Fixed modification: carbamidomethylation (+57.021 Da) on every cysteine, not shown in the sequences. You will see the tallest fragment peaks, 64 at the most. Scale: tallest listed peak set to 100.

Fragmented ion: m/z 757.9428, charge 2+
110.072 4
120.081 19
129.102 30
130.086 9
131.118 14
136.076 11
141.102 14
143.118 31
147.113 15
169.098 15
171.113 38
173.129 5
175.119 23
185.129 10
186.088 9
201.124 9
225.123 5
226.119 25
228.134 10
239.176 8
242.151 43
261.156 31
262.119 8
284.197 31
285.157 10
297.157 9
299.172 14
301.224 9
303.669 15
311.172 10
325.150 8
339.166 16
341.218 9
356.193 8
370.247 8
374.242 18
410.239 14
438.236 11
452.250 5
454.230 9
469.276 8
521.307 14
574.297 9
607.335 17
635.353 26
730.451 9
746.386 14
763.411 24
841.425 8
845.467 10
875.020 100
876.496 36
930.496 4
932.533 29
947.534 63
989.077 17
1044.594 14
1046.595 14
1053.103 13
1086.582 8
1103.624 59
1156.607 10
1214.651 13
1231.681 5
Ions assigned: 147.11 -> y1 +K | 261.16 -> y2 +N | 374.24 -> y3 +L | 521.31 -> y4 +F | 635.35 -> y5 +N | 763.41 -> y6 +Q | 876.50 -> y7 +L | 947.53 -> y8 +A | 1046.60 -> y9 +V | 1103.62 -> y10 +G | 1231.68 -> y11 +Q | 171.11 -> b2 +GL | 284.20 -> b3 +L | 469.28 -> b5 +QG | 129.10 -> y1-H2O | 130.09 -> y1-NH3 | 746.39 -> y6-NH3 | 1214.65 -> y11-NH3 | 452.25 -> b5-NH3 | 143.12 -> a2 | 185.13 -> AL internal | 186.09 -> QG internal | 228.13 -> LN internal | 242.15 -> LQ internal | 262.12 -> NF internal | 285.16 -> QGV internal | 299.17 -> LQG internal | 341.22 -> GVAL internal | 356.19 -> LQN internal | 120.08 -> imm. F
Best hit: GLLQGVALQNFLNK
Chance of being right: 0.50
Not ruled out: GLLQGVALQNFINK (confidence 0.50)
The I/L forms fit the peaks equally well.
Observed mass: 1513.871 Da

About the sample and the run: The sample was sourced from Burkholderia sp. H5.7(2011). Sample conditions: strain: SRS-46; genome: SAMN08567954; material: cells; treatment: untreated (no uranium); dose: 0 µM uranium; time: 1 day; medium: 4 M medium with 0.04% yeast extract. The digestion used trypsin. For these measurements the instrument was Q Exactive.